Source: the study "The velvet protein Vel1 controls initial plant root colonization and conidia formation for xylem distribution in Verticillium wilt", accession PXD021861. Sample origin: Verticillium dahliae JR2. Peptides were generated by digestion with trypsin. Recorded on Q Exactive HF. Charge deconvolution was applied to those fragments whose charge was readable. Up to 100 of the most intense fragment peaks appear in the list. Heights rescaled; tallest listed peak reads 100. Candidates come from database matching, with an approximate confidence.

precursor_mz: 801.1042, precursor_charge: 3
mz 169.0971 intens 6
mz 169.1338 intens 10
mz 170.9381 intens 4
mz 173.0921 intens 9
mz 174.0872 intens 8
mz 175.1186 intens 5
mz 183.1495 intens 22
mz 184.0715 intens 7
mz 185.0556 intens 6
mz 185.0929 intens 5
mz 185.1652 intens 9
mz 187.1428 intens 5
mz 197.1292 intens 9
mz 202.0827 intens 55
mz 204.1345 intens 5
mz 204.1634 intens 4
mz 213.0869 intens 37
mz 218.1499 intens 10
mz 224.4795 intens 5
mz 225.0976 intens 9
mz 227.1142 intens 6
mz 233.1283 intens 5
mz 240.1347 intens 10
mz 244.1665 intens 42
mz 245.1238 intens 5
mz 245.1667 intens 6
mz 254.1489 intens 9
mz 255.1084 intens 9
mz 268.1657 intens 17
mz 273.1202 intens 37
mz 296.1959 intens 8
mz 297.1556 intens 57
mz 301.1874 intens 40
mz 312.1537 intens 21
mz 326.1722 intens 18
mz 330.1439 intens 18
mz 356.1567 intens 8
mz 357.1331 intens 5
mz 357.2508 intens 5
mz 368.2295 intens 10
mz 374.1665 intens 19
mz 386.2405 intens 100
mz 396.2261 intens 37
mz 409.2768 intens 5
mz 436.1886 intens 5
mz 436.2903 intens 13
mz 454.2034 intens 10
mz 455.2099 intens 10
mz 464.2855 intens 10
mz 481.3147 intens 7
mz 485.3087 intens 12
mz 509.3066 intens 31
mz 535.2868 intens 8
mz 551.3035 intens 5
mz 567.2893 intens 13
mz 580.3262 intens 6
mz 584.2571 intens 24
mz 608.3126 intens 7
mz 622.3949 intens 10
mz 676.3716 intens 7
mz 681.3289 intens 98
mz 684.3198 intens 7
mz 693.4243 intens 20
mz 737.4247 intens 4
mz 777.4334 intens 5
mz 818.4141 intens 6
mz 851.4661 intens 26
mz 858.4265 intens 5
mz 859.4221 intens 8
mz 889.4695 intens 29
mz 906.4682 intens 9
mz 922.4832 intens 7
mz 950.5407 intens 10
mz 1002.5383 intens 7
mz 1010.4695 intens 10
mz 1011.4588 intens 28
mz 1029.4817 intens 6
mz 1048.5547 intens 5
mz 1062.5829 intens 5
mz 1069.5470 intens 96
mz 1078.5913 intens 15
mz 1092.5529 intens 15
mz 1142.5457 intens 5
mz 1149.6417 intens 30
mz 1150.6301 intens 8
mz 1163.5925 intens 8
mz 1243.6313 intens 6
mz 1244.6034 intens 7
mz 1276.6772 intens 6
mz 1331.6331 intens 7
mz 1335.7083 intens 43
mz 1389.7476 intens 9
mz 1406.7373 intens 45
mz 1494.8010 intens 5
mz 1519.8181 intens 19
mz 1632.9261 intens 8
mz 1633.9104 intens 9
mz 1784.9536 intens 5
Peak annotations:
244.1665 y2 +PK
357.2508 y3 +I
737.4247 y6 +H(cam)SV
851.4661 y8 +GG
950.5407 y9 +V
1078.5913 y10 +Q
1149.6417 y11 +A
1335.7083 y12 +W
1406.7373 y13 +A
1519.8181 y14 +L
1632.9261 y15 +L
202.0827 b2 +NS
273.1202 b3 +A
374.1665 b4 +T
777.4334 y7-NH3
1389.7476 y13-NH3
184.0715 b2-H2O
185.0556 b2-NH3
255.1084 b3-H2O
356.1567 b4-H2O
174.0872 a2
245.1238 a3
297.1556 int. PAQ
396.2261 int. PAQV
509.3066 int. PAQVL
622.3949 int. PAQVLL
Rank 1: NSATPAQVLLAWAQVGGH(cam)SVIPK - medium, 65%
Observed mass: 2400.291 Da